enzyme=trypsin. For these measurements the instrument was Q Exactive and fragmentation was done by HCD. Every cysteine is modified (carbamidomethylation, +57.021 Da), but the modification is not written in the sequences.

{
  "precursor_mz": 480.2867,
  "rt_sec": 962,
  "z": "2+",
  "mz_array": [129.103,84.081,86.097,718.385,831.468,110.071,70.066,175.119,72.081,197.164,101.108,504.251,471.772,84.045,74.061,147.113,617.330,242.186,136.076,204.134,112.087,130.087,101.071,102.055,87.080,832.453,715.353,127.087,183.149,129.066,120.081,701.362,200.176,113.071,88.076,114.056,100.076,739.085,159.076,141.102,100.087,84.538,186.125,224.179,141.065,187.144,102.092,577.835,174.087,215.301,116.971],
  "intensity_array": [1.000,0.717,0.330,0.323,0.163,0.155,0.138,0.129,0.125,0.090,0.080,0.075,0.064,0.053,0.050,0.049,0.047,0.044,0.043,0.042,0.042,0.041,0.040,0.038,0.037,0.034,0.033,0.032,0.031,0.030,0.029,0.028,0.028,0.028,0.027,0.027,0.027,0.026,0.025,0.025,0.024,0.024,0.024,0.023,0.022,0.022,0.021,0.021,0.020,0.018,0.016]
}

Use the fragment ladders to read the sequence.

For the precursor at m/z 480.2867 in charge state 2+, the neutral mass is 958.559 Da.

Take water plus a proton (19.018) as the start and read the y series from the C-terminus:
y1 175.119: +156.101 = R
y(n) 504.251: +329.132 = a stretch that the mass alone does not identify
y(n) 617.330: +113.079 = L/I
y(n) 718.385: +101.055 = T
y(n) 831.468: +113.083 = L/I
Whole peptide (MH+) minus the last y ion: 128.10 = K

Together the steps give KLTL<gap 329.132>R, with each open stretch written as its mass. Read L as L or I.

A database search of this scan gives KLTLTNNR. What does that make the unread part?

TNN accounts for the 329.132 gap (calc. 329.134).
The peptide's calculated mass is 958.556 Da.

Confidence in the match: near certain
Explained peaks:
y1 175.119
y4 504.251
y5 617.330
y6 718.385
y7 831.468
b2 242.186
y6-NH3 701.362
b2-H2O 224.179
a1 101.108
precursor-NH3 2+ 471.772
T immonium 74.061
K-NH3 immonium 84.081
L/I immonium 86.097
R-NH3 immonium 112.087